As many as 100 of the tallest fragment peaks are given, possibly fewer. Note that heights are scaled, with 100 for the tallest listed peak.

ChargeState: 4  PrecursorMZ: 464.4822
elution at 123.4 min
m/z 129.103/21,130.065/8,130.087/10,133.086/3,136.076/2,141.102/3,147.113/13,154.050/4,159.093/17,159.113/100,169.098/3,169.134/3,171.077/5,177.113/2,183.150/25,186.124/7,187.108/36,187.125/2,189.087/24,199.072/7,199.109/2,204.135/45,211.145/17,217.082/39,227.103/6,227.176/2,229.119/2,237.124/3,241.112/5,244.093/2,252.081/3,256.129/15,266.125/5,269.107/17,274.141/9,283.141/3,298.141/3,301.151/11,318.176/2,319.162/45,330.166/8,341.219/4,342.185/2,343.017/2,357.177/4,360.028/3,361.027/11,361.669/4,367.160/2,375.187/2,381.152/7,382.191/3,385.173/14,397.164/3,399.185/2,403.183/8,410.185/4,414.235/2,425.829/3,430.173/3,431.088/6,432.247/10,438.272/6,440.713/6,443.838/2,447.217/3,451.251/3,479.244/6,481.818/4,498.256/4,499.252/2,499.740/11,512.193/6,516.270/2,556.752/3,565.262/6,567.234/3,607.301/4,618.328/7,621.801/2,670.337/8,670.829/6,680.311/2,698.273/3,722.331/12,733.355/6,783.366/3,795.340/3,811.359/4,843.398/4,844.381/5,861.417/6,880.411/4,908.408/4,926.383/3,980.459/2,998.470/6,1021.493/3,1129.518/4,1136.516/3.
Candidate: SVSELPIMHQDWLN[Deamidated]GK [0.99]
Mods: deamidation on N14 | Monoisotopic mass: 1853.8982 Da | Share of listed intensity explained: 80% | Bonds covered: 14 of 15 | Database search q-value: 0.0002 | Observed mass: 1853.900 Da
Labelled peaks:
147.11: y1
204.14: y2
319.16: y3
432.25: y4
618.33: y5
733.36: y6
861.42: y7
998.47: y8
499.74: y8++
1129.52: y9
565.26: y9++
621.80: y10++
670.34: y11++
447.22: y11+++
187.11: b2
274.14: b3
403.18: b4
516.27: b5
129.10: y1-H2O
130.09: y1-NH3
186.12: y2-H2O
414.24: y4-H2O
301.15: y5-NH3++
843.40: y7-H2O
844.38: y7-NH3
980.46: y8-H2O
556.75: y9-NH3++
169.10: b2-H2O
256.13: b3-H2O
385.17: b4-H2O
498.26: b5-H2O
159.11: a2
375.19: a4
183.15: internal LP-CO
189.09: internal SE-CO
199.07: internal SE-H2O
211.15: internal LP
217.08: internal SE
229.12: internal LN[Deamidated]
241.11: internal MH-CO
244.09: internal QD
266.13: internal HQ
269.11: internal MH
330.17: internal SEL
342.19: internal PIM
381.15: internal HQD
382.19: internal IMH
397.16: internal MHQ
430.17: internal QDW
479.24: internal PIMH
512.19: internal MHQD
567.23: internal HQDW
607.30: internal PIMHQ
722.33: internal PIMHQD
159.09: immonium W

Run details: Enzymatic digestion was performed using trypsin. Instrument: Q Exactive HF; fragmentation: HCD.